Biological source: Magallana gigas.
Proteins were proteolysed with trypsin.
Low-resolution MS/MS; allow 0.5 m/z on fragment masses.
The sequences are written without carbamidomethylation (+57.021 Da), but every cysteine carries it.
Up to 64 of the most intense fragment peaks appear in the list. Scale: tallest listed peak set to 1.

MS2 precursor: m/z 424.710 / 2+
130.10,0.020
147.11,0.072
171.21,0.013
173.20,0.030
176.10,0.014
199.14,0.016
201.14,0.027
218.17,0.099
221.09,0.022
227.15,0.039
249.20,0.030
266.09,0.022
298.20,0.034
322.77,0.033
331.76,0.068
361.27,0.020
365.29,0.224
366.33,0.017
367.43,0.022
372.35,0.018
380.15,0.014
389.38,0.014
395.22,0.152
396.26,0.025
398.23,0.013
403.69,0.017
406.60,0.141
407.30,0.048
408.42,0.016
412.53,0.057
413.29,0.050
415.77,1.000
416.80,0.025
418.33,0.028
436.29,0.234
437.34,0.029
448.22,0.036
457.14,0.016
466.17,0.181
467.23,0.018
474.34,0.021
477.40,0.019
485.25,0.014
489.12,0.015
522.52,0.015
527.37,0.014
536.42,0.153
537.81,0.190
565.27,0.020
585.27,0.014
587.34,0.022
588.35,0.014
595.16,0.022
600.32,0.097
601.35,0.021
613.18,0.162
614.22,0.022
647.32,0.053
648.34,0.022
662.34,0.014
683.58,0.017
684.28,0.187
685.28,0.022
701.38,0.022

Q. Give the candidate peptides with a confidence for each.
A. EGPEAFAK
Match confidence: 99%

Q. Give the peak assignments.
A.
ion	m/z
y1-NH3+	130.10
y1+	147.11
y2-NH3+	201.14
y2+	218.17
b3-H2O+	266.09
y6++	331.76
y3+	365.29
y3+ M+1	366.33
b4-H2O+	395.22
b4-H2O+ M+1	396.26
p-H2O++	415.77
y4+	436.29
y4+ M+1	437.34
b5-H2O+	466.17
b5-H2O+ M+1	467.23
b7-H2O+	684.28
b7-H2O+ M+1	685.28
y7-H2O+	701.38

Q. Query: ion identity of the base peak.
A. Peak m/z 415.77 -> p-H2O++: the whole peptide after loss of water.

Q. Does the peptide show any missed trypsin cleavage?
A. No missed cleavages.